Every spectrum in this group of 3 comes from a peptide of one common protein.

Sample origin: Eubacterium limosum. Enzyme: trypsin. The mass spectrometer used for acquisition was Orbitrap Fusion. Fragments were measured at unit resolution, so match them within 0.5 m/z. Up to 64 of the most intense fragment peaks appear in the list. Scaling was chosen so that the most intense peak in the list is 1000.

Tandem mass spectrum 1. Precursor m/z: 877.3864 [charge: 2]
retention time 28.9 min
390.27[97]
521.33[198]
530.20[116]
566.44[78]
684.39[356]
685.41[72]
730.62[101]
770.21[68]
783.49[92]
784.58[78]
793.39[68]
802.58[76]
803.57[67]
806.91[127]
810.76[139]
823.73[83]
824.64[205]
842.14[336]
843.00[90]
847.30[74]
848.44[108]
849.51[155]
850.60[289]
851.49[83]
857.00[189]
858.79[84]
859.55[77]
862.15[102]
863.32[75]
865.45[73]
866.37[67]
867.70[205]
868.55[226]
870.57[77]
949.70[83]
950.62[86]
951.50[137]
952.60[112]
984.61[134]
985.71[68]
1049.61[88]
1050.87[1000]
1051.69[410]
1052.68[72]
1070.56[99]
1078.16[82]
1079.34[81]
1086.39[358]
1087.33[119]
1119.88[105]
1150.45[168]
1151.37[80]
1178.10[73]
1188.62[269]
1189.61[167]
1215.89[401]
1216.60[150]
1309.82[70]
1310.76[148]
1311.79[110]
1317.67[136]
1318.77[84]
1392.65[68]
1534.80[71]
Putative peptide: YMAAEGFNSVYMTNR
Match confidence: 99%
Peak identities:
- y3, 390.27
- y4, 521.33
- y5, 684.39
- y5 iso1, 685.41
- y13++, 730.62
- y6, 783.49
- precursor-H2O++, 868.55
- y7, 870.57
- y8, 984.61
- y8 iso1, 985.71
- b10, 1070.56
- y10, 1188.62
- y10 iso1, 1189.61
- b11-NH3, 1216.60
- y11, 1317.67
- y11 iso1, 1318.77

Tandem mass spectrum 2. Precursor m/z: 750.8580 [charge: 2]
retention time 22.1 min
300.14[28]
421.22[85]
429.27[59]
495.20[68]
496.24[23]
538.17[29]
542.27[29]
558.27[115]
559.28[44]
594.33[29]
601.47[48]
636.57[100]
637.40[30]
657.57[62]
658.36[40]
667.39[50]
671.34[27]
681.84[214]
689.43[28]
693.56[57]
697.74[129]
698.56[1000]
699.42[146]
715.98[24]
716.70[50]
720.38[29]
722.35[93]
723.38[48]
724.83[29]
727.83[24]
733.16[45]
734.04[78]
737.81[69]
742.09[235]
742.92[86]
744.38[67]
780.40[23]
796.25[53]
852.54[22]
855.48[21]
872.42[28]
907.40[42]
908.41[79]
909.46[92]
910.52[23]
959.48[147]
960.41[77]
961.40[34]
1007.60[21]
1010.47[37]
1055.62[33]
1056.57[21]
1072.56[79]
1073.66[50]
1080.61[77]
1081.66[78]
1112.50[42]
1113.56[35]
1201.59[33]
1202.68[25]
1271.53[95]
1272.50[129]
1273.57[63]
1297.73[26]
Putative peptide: DALELSQSVHGC[Carbamidomethyl]GK
Match confidence: 99%
Peak identities:
- b3, 300.14
- y4, 421.22
- b4, 429.27
- b5, 542.27
- y5, 558.27
- y5 iso1, 559.28
- precursor-H2O++, 742.09
- y7, 744.38
- y8-NH3, 855.48
- y8, 872.42
- y9, 959.48
- y9 iso1, 960.41
- y10-NH3, 1055.62
- y10-NH3 iso1, 1056.57
- y10, 1072.56
- y10 iso1, 1073.66
- b10, 1080.61
- y11, 1201.59
- y11 iso1, 1202.68

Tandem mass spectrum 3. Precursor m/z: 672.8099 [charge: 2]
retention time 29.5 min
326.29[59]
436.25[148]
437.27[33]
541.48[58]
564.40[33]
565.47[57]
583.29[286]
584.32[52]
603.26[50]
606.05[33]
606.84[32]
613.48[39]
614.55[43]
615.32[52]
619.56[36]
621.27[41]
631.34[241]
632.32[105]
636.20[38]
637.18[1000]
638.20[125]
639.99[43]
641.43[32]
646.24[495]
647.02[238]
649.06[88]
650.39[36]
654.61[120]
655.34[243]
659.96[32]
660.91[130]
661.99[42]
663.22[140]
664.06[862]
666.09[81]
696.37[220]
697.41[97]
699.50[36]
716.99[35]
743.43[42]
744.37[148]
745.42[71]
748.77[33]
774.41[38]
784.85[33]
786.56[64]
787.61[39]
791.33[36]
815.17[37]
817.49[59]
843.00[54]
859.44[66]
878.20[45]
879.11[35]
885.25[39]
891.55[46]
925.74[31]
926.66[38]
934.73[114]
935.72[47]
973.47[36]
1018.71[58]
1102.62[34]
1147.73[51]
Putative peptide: ELENYLFC[Carbamidomethyl]EK
Match confidence: 99%
Peak identities:
- y3, 436.25
- y3 iso1, 437.27
- y4, 583.29
- y4 iso1, 584.32
- a5, 621.27
- b5-H2O, 631.34
- precursor-H2O++, 664.06
- y5, 696.37
- y5 iso1, 697.41
- b6-H2O, 744.37
- y6, 859.44
- b7-H2O, 891.55
- y7, 973.47
- y8, 1102.62

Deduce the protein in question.
Glutamyl-tRNA reductase (hemA, A0ABT5UPQ9).

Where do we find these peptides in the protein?
ELENYLFCEK (80-89), DALELSQSVHGCGK (120-133), YMAAEGFNSVYMTNR (197-211).

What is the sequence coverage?
39 of its 418 residues (9%).